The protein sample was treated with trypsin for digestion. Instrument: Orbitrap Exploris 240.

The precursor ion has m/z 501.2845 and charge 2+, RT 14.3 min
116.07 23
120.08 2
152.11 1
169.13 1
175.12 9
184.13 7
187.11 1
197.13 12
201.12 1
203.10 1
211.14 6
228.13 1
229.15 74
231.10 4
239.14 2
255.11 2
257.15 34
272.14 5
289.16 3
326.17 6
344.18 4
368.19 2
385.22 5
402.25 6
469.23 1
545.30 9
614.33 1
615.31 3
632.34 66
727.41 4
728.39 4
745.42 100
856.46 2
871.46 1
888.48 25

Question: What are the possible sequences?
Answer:
#1 IE[Methyl]ISE[Methyl]LNR	90%

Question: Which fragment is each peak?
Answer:
| m/z | ion |
|---|---|
| 175.12 | y1 |
| 201.12 | int(IS) |
| 203.10 | int(SE[Methyl]-CO) |
| 228.13 | int(LN) |
| 229.15 | a2 |
| 231.10 | int(SE[Methyl]) |
| 239.14 | b2-H2O |
| 257.15 | b2 |
| 272.14 | y2-NH3 |
| 289.16 | y2 |
| 326.17 | int(E[Methyl]IS-H2O) |
| 344.18 | int(E[Methyl]IS) |
| 385.22 | y3-NH3 |
| 402.25 | y3 |
| 545.30 | y4 |
| 614.33 | y5-H2O |
| 615.31 | y5-NH3 |
| 632.34 | y5 |
| 727.41 | y6-H2O |
| 728.39 | y6-NH3 |
| 745.42 | y6 |
| 871.46 | y7-NH3 |
| 888.48 | y7 |

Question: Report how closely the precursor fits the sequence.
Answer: With a calculated m/z of 501.2849, the error comes to -0.9 ppm.

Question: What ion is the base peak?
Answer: m/z 745.42 represents y6, namely the last 6 residues (ISELNR), charge 1+.

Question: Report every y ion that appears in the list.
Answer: y1, y2, y3, y4, y5, y6 and y7.